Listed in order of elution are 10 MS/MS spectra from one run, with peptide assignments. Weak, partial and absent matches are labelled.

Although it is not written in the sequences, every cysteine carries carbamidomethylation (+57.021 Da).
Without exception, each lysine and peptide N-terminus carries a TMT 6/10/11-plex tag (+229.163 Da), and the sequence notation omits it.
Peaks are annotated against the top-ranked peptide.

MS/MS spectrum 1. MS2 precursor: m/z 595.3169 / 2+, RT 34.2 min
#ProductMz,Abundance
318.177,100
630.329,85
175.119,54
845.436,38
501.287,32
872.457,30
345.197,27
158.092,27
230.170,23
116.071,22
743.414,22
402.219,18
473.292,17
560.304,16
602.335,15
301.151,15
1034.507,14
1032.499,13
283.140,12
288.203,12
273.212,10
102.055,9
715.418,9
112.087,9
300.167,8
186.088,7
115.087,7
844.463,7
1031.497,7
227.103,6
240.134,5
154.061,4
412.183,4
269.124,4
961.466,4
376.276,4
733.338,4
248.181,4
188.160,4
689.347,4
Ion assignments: 102.055 (immonium E), 112.087 (immonium R-NH3), 158.092 (y_1-NH3), 175.119 (y_1), 230.170 (cleaved tag), 300.167 (y_2-H2O), 301.151 (y_2-NH3), 318.177 (y_2), 345.197 (b_1), 402.219 (b_2), 473.292 (a_3), 501.287 (b_3), 560.304 (y_4), 602.335 (a_4), 630.329 (b_4), 689.347 (y_5), 715.418 (a_5), 743.414 (b_5), 844.463 (a_6), 845.436 (y_7), 872.457 (b_6)
Shortlist:
1. DGVEIEE[Methyl]R (probable, 90%)

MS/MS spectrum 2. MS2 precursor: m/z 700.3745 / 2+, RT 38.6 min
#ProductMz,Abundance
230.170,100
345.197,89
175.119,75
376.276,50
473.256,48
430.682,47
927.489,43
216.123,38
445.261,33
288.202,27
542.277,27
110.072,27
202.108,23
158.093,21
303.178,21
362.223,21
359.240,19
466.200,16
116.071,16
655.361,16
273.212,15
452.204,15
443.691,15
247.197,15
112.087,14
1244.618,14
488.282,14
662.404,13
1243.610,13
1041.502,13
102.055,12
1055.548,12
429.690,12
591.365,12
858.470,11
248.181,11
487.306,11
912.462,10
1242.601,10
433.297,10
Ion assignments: 102.055 (immonium E), 112.087 (immonium R-NH3), 158.093 (y_1-NH3), 175.119 (y_1), 230.170 (cleaved tag), 345.197 (b_1), 359.240 (y_3), 445.261 (a_2), 473.256 (b_2), 488.282 (y_4), 542.277 (b_3), 655.361 (b_4), 858.470 (y_7), 912.462 (b_6), 927.489 (y_8), 1041.502 (b_7), 1055.548 (y_9)
Shortlist:
1. DQS[Dehydrated]LQEELAR (probable, 90%)

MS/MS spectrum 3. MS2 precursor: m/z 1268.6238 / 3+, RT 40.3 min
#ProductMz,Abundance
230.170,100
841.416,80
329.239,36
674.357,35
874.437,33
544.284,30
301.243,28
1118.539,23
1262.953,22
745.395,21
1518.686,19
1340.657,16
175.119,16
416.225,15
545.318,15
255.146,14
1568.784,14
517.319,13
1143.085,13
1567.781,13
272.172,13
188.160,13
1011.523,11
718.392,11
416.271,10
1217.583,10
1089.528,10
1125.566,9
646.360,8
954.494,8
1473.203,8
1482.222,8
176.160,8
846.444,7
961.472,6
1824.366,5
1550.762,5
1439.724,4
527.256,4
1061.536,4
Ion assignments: 175.119 (y_1), 230.170 (cleaved tag), 255.146 (y_2-NH3), 272.172 (y_2), 301.243 (a_1), 329.239 (b_1), 416.225 (y_4), 416.271 (b_2), 517.319 (a_3), 527.256 (y_5-NH3), 544.284 (y_5), 545.318 (b_3), 646.360 (a_4), 674.357 (b_4), 745.395 (b_5), 841.416 (y_8), 846.444 (a_6), 874.437 (b_6), 954.494 (y_9), 961.472 (b_7), 1011.523 (y_10), 1061.536 (a_8), 1089.528 (b_8), 1118.539 (b_16^2), 1125.566 (y_11), 1143.085 (y_20^2), 1217.583 (b_9), 1340.657 (y_13), 1439.724 (y_14), 1473.203 (b_23-NH3^2), 1518.686 (b_11), 1550.762 (y_15-NH3), 1567.781 (y_15), 1568.784 (y_15 13C)
Shortlist:
1. VSEEAESQQWDTSKGDQVSQNGLPAEQGSPR as its M+1 isotope (secure, 99%)

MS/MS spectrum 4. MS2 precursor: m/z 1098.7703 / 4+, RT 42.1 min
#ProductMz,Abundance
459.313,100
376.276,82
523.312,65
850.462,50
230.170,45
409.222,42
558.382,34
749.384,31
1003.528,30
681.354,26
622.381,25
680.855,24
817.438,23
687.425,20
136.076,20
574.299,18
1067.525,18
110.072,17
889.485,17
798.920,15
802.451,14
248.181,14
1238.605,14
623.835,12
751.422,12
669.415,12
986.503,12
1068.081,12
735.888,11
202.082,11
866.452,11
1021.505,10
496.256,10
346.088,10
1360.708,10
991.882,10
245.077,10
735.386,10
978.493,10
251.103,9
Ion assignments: 110.072 (immonium H), 136.076 (immonium Y), 202.082 (int. NS), 230.170 (cleaved tag), 245.077 (int. ED), 346.088 (int. DDD), 376.276 (y_1), 409.222 (b_5^2), 459.313 (y_2-CH4SO), 496.256 (b_7^2), 523.312 (y_2), 558.382 (y_3-CH4SO), 574.299 (b_9^2), 622.381 (y_3), 623.835 (b_10^2), 680.855 (b_11^2), 681.354 (b_11^2 13C), 687.425 (y_4-CH4SO), 749.384 (b_12^2), 751.422 (y_4), 798.920 (b_13^2), 802.451 (y_5-CH4SO), 817.438 (b_5), 866.452 (y_5), 889.485 (y_6-CH4SO), 978.493 (b_17-NH3^2), 1003.528 (y_7-CH4SO), 1021.505 (b_18-H2O^2), 1067.525 (y_7), 1360.708 (b_11)
Shortlist:
1. RQTSDSSVGVNHVSSTTSLGEDYEDDDLVNSDEVM[Oxidation]K as its M+2 isotope (probable, 90%)

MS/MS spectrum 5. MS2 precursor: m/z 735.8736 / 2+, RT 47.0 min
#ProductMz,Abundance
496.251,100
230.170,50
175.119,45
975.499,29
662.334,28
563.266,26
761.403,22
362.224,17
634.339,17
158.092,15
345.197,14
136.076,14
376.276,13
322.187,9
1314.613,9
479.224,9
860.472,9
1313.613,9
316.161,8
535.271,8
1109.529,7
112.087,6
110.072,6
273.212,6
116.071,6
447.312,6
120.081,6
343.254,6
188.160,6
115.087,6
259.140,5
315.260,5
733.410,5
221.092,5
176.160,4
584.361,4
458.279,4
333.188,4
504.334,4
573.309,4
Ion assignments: 112.087 (immonium R-NH3), 136.076 (immonium Y), 158.092 (y_1-NH3), 175.119 (y_1), 221.092 (int. YG), 230.170 (cleaved tag), 259.140 (y_2-NH3), 316.161 (y_3-NH3), 333.188 (y_3), 345.197 (b_1), 479.224 (y_4-NH3), 496.251 (y_4), 535.271 (a_2), 563.266 (b_2), 634.339 (a_3), 662.334 (b_3), 733.410 (a_4), 761.403 (b_4), 860.472 (b_5), 975.499 (b_6), 1109.529 (y_9-NH3)
Shortlist:
1. DW[Dioxidation]VVVDYGTR (probable, 90%)

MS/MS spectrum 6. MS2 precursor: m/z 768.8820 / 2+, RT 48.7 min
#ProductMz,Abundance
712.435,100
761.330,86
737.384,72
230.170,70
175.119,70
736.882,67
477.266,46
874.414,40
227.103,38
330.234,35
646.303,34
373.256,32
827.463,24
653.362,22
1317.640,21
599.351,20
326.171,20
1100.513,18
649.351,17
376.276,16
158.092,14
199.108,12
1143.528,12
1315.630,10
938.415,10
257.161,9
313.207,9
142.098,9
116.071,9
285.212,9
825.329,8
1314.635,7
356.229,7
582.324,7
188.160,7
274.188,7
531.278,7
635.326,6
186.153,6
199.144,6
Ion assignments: 158.092 (y_1-NH3), 175.119 (y_1), 230.170 (cleaved tag), 257.161 (y_2-NH3), 274.188 (y_2), 326.171 (int. DLP), 356.229 (y_3-NH3), 373.256 (y_3), 531.278 (b_2-CH4SO), 582.324 (y_5-NH3), 599.351 (y_5), 646.303 (b_3-CH4SO), 712.435 (y_6), 736.882 (precursor-CH4SO^2), 737.384 (precursor-CH4SO^2 13C), 761.330 (b_4-CH4SO), 825.329 (b_4), 827.463 (y_7), 874.414 (b_5-CH4SO), 938.415 (b_5), 1100.513 (b_7-CH4SO), 1143.528 (y_9-NH3)
Shortlist:
1. M[Oxidation]W[Dioxidation]DDLPEVVR (probable, 90%)

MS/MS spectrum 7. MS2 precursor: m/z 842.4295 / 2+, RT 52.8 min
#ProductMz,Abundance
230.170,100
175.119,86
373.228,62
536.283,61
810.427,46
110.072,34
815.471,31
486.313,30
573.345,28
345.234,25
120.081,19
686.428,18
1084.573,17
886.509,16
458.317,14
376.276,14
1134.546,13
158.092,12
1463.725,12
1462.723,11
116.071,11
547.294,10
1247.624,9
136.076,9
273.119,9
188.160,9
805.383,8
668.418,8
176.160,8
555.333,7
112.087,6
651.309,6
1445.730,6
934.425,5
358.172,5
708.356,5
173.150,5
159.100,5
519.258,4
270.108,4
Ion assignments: 112.087 (immonium R-NH3), 120.081 (immonium F), 158.092 (y_1-NH3), 175.119 (y_1), 230.170 (cleaved tag), 273.119 (y_2-NH3), 345.234 (a_1), 373.228 (b_1), 458.317 (a_2), 486.313 (b_2), 519.258 (y_4-NH3), 536.283 (y_4), 555.333 (b_3-H2O), 573.345 (b_3), 651.309 (y_5), 668.418 (b_4-H2O), 686.428 (b_4), 805.383 (y_7-CH4SO), 810.427 (precursor-CH4SO^2), 815.471 (b_5), 886.509 (b_6), 934.425 (y_8-CH4SO), 1084.573 (b_8-CH4SO), 1134.546 (y_10-CH4SO), 1247.624 (y_11-CH4SO), 1445.730 (b_11-CH4SO)
Shortlist:
1. E[Methyl]ISLEAM[Oxidation]DFVDR (probable, 90%)

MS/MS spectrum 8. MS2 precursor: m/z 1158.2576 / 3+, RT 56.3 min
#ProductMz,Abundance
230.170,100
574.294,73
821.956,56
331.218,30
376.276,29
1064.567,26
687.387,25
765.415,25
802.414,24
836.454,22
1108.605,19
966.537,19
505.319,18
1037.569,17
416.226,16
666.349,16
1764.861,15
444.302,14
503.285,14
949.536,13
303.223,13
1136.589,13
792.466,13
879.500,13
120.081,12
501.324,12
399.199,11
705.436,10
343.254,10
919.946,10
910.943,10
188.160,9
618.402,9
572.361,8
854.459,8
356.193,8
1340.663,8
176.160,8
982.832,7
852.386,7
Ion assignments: 230.170 (cleaved tag), 303.223 (a_1), 331.218 (b_1), 399.199 (y_4-NH3), 416.226 (y_4), 444.302 (b_2), 501.324 (b_3), 572.361 (b_4), 574.294 (y_6), 687.387 (b_5), 802.414 (b_6), 852.386 (y_8), 1764.861 (y_17)
Shortlist:
1. TLGADDTM[Oxidation]LAKDPASGICTLLYDSAPSGR as its M+2 isotope (probable, 90%)

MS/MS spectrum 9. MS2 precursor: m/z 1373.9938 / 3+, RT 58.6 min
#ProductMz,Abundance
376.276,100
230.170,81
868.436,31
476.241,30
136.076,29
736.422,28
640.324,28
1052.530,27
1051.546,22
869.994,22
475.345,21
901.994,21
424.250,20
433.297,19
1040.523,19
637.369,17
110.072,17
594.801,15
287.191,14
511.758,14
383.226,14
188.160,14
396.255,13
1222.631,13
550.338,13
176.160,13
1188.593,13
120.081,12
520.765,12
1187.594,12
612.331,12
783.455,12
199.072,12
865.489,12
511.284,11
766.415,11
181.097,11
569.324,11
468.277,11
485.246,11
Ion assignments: 110.072 (immonium H), 136.076 (immonium Y), 230.170 (cleaved tag), 376.276 (y_1), 383.226 (b_5-H2O^2), 468.277 (b_2), 550.338 (y_3), 569.324 (b_3), 637.369 (y_4), 766.415 (y_5), 783.455 (b_5), 865.489 (y_6), 1051.546 (y_8)
Shortlist:
1. THTLTVM[Oxidation]TDEQEDEGVYTCVATNEVGEVESSSK (probable, 90%)

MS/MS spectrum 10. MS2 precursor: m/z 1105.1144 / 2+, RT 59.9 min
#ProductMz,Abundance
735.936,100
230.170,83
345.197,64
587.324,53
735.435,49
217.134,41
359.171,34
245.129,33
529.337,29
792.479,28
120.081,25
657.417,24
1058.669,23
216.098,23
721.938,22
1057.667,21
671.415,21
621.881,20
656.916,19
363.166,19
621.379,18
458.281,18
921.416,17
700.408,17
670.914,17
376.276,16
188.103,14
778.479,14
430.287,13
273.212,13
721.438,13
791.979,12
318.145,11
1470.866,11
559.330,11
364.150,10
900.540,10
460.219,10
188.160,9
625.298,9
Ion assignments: 120.081 (immonium F), 230.170 (cleaved tag), 376.276 (y_1), 921.416 (b_5)
Shortlist:
1. TW[Dioxidation]EQDPDTFLIIIK (outside chance, 30%)
2. VTEFGYATRYTIMAK (outside chance, 10%)
3. something else (uncertain, 60%)

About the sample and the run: Sample organism: Mus musculus. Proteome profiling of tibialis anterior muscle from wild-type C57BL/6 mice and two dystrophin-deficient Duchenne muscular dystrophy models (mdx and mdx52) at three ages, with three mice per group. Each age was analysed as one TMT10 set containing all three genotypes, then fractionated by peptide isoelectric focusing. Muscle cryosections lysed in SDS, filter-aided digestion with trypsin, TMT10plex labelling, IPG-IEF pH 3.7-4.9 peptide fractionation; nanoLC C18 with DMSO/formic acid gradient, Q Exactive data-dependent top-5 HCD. Recorded for this sample: strain: C57BL/6 background; material: tibialis anterior muscle; health: mixed: healthy and Duchenne muscular dystrophy models; time: 16 weeks of age; multiplexed genotypes: wild type, mdx, mdx52 (3 mice each); fraction: IEF fraction 19. The proteins were cleaved with trypsin. Which instrument and fragmentation? Q Exactive and HCD.